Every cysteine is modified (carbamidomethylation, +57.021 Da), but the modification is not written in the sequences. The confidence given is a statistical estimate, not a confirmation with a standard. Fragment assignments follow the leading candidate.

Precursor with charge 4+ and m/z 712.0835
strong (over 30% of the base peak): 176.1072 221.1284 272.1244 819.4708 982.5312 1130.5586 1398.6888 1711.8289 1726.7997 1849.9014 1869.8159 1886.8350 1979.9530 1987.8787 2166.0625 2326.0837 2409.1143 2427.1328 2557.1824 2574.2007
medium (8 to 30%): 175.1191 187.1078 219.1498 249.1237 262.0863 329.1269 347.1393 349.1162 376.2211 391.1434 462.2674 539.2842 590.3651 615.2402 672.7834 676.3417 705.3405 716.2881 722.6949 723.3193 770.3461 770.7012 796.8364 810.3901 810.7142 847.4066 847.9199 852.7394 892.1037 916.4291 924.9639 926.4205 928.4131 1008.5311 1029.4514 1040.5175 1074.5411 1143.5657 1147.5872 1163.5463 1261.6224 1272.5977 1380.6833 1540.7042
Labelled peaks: nothing assigned
Sequences that fit: none found
Precursor neutral mass: 2844.305 Da

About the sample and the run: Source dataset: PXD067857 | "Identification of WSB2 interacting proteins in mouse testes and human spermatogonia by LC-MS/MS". Species listed for the study: Homo sapiens and Mus musculus. Sample details: material: spermatogonia cell line lysate; treatment: anti-WSB2 pull-down. Proteolysis: trypsin. Source instrument: Orbitrap Fusion Lumos. Processing: isotope clusters collapsed and converted to charge 1; other peaks left as measured.